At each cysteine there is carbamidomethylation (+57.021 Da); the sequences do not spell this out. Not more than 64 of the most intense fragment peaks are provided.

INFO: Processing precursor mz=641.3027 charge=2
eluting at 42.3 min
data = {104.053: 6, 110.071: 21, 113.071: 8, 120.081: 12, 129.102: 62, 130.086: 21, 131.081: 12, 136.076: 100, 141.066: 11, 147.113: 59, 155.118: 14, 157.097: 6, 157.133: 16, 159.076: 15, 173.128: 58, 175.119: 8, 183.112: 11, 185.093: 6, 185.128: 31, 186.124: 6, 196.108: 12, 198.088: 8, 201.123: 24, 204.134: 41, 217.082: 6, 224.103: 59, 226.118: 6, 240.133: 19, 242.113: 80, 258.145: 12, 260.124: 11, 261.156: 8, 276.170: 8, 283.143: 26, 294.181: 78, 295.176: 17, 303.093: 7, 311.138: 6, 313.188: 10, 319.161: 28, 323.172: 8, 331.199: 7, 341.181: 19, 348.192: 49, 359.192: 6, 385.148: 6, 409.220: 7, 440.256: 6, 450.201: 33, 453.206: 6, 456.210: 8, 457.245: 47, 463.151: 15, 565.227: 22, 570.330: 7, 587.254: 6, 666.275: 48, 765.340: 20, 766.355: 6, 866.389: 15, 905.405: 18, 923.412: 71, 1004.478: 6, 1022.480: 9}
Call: GTTVGTVTDMDGK
ID confidence: very high
Elemental formula: C51H88N14O22S | Theoretical neutral mass: 1280.5918 Da | Matched intensity: 49% | Backbone bonds with an ion: 11 of 12 | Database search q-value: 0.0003 | Measured neutral mass: 1280.591 Da
What each peak is:
* 104.053 = imm. M
* 129.102 = y1-H2O
* 130.086 = y1-NH3
* 131.081 = a2
* 141.066 = b2-H2O
* 147.113 = y1
* 159.076 = b2
* 186.124 = y2-H2O
* 204.134 = y2
* 240.133 = internal TVG-H2O
* 242.113 = b3-H2O
* 258.145 = internal TVG
* 260.124 = b3
* 319.161 = y3
* 331.199 = a4
* 341.181 = b4-H2O
* 359.192 = b4
* 450.201 = y4
* 453.206 = y9-H2O++
* 463.151 = internal TDMD
* 565.227 = y5
* 666.275 = y6
* 765.340 = y7
* 866.389 = y8
* 905.405 = y9-H2O
* 923.412 = y9
* 1004.478 = y10-H2O
* 1022.480 = y10

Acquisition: Conditions of this sample: organism: human gut metagenome; material: feces. Digest: trypsin. Note that the instrument was Q Exactive HF.